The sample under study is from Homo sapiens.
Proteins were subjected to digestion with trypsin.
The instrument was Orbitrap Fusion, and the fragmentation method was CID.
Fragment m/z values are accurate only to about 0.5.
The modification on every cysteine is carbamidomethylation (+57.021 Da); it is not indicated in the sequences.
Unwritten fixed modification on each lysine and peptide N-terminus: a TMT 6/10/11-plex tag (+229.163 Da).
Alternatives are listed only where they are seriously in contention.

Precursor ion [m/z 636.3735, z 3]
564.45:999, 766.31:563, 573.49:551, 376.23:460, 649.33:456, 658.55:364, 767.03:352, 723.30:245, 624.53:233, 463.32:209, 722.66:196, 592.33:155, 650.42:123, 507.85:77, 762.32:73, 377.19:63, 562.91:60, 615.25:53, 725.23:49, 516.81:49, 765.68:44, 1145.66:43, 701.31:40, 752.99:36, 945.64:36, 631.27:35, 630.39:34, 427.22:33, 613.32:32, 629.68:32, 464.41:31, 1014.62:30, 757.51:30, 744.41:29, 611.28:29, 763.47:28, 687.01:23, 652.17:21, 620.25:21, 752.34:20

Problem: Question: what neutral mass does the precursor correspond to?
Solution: 1906.099 Da. Working: subtract the proton mass 1.00728 from the m/z, then multiply by 3.

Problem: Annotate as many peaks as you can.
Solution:
b8-H2O++	564.45
b12++ or y12++	766.31
b8++	573.49
y1	376.23
y4	649.33
b10++	658.55
b11++	723.30
y10++	624.53
y2	463.32
y3	592.33
y4 13C	650.42
b7-H2O++	507.85
y5	762.32
b7++	516.81
b8	1145.66
y4-H2O	631.27
b7-H2O	1014.62
y5-H2O	744.41
y5 13C	763.47

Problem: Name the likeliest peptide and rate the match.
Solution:
- FWPATLSILGESK (secure)

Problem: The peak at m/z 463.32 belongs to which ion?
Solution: The signal at m/z 463.32 corresponds to y2, namely the last 2 residues (SK), charge 1+.

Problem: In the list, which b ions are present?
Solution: b7, b8, b10 and b11.

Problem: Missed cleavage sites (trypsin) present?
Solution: No missed cleavages.

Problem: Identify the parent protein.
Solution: Alsin (ALS2, Q96Q42), residues 1529 to 1541.